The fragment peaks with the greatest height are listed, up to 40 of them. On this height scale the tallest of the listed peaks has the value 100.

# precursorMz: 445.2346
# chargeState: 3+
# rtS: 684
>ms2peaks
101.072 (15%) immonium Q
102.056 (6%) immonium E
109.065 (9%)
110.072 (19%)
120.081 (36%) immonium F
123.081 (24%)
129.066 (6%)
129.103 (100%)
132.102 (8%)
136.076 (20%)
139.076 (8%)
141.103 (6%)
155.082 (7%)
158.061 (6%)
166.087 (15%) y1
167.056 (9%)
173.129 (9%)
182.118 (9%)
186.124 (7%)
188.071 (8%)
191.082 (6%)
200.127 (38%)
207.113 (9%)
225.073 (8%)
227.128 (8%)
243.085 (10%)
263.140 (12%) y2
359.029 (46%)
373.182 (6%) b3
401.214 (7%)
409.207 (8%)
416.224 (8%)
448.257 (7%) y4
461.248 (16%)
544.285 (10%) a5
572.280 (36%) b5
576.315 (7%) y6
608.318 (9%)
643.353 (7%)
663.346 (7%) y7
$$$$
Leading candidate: RESAQVSGAKGPF 99%
Modifications: none
Calculated monoisotopic mass: 1332.6786 Da
Precursor error: +2.5 ppm
Cleavages seen: 7 of 12
Source protein: Putative Vitamin B12 transporter BtuB (NITMOv2_1830, A0A0K2GBC1)
Order not shown by the fragments: R1-S3, A4-Q5, G8-A9, K10-G11

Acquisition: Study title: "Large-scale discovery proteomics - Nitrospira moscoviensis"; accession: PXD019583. The analysed material came from Nitrospira moscoviensis. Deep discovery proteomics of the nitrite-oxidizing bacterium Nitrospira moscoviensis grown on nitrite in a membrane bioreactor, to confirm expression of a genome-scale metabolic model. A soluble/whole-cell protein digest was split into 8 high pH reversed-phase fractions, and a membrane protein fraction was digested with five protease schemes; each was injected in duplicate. Sample conditions: strain: M-1; genome: NZ_CP011801.1; material: cells; medium: NOB mineral salts medium with nitrite; setting: membrane bioreactor, steady state; extract: membrane protein fraction (DDM solubilised). Enzymatic digestion was performed using chymotrypsin. MS instrument: Q Exactive.